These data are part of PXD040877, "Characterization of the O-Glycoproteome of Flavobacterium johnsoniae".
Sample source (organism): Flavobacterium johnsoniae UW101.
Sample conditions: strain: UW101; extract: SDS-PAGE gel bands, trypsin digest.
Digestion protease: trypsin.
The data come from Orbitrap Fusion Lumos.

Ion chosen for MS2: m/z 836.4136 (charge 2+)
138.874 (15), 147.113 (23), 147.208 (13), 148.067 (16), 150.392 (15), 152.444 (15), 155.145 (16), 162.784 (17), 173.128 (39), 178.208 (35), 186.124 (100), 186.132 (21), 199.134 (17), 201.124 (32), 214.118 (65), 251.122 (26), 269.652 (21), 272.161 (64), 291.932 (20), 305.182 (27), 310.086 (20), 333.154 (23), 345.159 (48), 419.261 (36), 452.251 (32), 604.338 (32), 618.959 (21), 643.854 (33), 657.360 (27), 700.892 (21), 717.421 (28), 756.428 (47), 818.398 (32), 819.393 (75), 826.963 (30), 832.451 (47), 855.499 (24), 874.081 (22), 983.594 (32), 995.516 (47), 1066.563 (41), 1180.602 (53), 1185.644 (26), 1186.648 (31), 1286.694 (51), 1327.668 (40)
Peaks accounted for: 186.124 -> a2; 214.118 -> b2; 1180.602 -> y10; 345.159 -> b3; 995.516 -> y8; 832.451 -> y7; 1066.563 -> y9; 1327.668 -> y11; 419.261 -> y3; 604.338 -> y5; 717.421 -> y6; 147.113 -> y1; 333.154 -> int FNA
Peptide: NVMFNAYDIANK[Carbamidomethyl]SK
Confidence: 70%